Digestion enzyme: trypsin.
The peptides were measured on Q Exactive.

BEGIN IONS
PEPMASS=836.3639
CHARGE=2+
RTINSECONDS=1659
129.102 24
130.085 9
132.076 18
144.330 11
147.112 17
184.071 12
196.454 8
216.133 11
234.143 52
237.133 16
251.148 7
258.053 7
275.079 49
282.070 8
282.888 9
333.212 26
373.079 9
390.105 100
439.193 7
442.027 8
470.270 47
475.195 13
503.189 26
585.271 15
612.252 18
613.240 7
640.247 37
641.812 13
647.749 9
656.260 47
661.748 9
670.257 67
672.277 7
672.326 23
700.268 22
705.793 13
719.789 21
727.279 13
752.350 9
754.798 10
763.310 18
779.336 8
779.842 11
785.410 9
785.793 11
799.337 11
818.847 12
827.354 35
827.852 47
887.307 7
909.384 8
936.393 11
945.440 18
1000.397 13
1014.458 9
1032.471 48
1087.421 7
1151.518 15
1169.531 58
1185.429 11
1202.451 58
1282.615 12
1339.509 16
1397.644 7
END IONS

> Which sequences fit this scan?
NC[Carbamidomethyl]DIHSC[Carbamidomethyl]ISDHVSK
Confidence: 99%

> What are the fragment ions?
147.11 = y1 +K | 234.14 = y2 +S | 333.21 = y3 +V | 470.27 = y4 +H | 672.33 = y6 +SD | 785.41 = y7 +I | 945.44 = y8 +C[Carbamidomethyl] | 1032.47 = y9 +S | 1169.53 = y10 +H | 585.27 = y10^2+ | 1282.62 = y11 +I | 641.81 = y11^2+ | 1397.64 = y12 +D | 779.34 = y13^2+ +C[Carbamidomethyl] | 275.08 = b2 +NC[Carbamidomethyl] | 390.11 = b3 +D | 503.19 = b4 +I | 640.25 = b5 +H | 727.28 = b6 +S | 887.31 = b7 +C[Carbamidomethyl] | 1000.40 = b8 +I | 1087.42 = b9 +S | 1202.45 = b10 +D | 1339.51 = b11 +H | 670.26 = b11^2+ | 719.79 = b12^2+ +V | 763.31 = b13^2+ +S | 129.10 = y1-18 | 130.09 = y1-17 | 216.13 = y2-18 | 1014.46 = y9-18 | 1151.52 = y10-18 | 258.05 = b2-17 | 373.08 = b3-17 | 1185.43 = b10-17 | 661.75 = b11-17^2+ | 754.80 = b13-17^2+ | 475.20 = a4 | 612.25 = a5 | 827.35 = prec-18^2+ | 827.85 = prec-17^2+ | 237.13 = internal HV | 251.15 = internal IH | 439.19 = internal SDHV | 779.84 = y13^2+ 13C

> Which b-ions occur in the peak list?
b2, b3, b4, b5, b6, b7, b8, b9, b10, b11, b12 and b13.

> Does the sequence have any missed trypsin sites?
None.

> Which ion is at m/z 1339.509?
The peak at m/z 1339.509 comes from b11, that is, the first 11 residues (NCDIHSCISDH), charge 1+.